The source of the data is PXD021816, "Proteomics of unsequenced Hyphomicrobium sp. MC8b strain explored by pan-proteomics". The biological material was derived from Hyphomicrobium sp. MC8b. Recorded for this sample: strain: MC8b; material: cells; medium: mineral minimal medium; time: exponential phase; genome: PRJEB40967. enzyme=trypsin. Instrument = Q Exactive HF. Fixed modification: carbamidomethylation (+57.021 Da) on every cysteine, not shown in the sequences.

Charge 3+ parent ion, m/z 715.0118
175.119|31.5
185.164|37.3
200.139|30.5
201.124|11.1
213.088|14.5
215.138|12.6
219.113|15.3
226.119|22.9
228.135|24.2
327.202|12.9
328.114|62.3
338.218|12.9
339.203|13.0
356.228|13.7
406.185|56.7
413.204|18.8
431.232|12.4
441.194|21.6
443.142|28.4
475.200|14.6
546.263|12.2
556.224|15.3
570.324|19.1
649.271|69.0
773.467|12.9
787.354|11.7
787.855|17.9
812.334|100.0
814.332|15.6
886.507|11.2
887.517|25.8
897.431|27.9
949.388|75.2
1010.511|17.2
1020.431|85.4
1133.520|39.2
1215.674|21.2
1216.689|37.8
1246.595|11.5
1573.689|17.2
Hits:
1) KNLVDPDDIIAHYGADCAR: high, 99%
Modified residues: only the fixed ones
Elemental formula: C91H143N27O31S
Precursor mass error: -1.3 ppm
Share of listed intensity explained: 77%
Bond coverage: 10 of 18
Neutral mass: 2142.014 Da
What each peak is:
ion	m/z
y1	175.119
internal NL-CO	200.139
internal DP	213.088
b2-NH3	226.119
internal NL	228.135
internal NLV	327.202
internal DPD	328.114
b3-H2O	338.218
b3-NH3	339.203
b3	356.228
y3	406.185
internal PDDI	441.194
internal DPDD	443.142
y8^2	475.200
b5	570.324
y6	649.271
y14^2	787.354
y14^2+i	787.855
y7	812.334
b8	897.431
y8	949.388
b9	1010.511
y9	1020.431
y10	1133.520
y11	1246.595
y14	1573.689